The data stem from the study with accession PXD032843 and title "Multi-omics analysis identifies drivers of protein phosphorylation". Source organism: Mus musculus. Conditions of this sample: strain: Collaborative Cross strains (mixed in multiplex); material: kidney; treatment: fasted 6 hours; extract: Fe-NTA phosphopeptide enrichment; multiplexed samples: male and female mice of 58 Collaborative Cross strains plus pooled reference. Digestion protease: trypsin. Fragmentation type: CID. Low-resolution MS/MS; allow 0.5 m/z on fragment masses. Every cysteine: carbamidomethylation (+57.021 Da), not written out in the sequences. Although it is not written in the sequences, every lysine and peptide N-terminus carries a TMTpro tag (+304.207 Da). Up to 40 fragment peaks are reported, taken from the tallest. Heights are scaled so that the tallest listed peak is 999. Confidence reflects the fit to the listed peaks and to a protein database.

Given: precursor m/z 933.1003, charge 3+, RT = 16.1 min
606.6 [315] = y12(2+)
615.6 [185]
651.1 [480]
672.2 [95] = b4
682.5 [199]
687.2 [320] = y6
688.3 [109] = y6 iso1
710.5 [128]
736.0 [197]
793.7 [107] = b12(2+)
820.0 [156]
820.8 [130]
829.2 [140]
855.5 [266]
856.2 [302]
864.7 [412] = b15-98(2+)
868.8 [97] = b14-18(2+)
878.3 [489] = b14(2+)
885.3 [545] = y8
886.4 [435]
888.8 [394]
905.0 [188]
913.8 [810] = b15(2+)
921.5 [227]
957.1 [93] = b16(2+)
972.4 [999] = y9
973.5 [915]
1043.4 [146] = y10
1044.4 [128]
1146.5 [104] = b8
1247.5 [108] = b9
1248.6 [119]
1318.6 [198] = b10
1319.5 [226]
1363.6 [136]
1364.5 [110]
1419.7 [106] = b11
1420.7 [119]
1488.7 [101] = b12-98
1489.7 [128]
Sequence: PAAQSEEETATS(+79.97)PAASPTPQSAER (0.85)
Molecular formula: C106[13C]7H183N30[15N]2O48P | Monoisotopic mass: 2796.2776 Da | Mass error: +0.5 ppm | Protein match: Eukaryotic translation initiation factor 3 subunit B (Eif3b, Q8JZQ9) | Position in protein: 64-87 | Species: Mus musculus | Measured neutral mass: 2796.279 Da